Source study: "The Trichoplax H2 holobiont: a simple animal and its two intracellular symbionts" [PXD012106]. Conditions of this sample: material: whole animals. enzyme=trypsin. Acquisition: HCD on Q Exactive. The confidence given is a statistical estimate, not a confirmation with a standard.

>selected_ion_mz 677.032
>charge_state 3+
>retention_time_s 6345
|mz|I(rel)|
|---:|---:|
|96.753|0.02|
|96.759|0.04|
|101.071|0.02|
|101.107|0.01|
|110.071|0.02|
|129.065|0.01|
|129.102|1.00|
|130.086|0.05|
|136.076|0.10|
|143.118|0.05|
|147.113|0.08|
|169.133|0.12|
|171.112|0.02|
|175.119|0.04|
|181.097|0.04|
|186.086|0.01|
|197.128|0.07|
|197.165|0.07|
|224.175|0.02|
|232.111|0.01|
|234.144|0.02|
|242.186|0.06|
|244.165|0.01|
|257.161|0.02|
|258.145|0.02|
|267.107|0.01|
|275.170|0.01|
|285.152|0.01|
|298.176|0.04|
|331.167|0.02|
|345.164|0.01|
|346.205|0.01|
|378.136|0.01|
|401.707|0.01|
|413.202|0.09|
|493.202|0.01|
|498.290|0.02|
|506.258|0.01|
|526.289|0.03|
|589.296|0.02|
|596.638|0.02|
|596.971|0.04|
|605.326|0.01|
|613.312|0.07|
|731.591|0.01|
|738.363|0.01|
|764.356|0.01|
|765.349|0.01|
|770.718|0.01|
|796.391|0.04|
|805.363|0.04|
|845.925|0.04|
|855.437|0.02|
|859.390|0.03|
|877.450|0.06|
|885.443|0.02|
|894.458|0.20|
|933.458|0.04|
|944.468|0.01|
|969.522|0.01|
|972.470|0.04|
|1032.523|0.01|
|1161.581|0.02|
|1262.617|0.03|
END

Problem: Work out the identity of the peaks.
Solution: 129.10 (y1-18), 894.46 (y16^2), 413.20 (PVTD internal), 147.11 (y1), 242.19 (b2), 130.09 (y1-17), 796.39 (y14^2), 298.18 (PVT internal), 596.97 (y16^3 iso1), 845.93 (y15^2), 933.46 (y8), 805.36 (y7), 526.29 (PVTDI internal), 1262.62 (y11), 596.64 (y16^3), 258.15 (y2-17), 885.44 (y16-18^2), 224.18 (b2-18), 589.30 (y5), 101.07 (imm Q), 1161.58 (y10), 257.16 (y2-18), 1032.52 (y9), 101.11 (a1), 275.17 (y2), 346.21 (y3)

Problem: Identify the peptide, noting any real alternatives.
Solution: KIPVTDITEVKTDNEAQK
Confidence: secure
Close rivals: none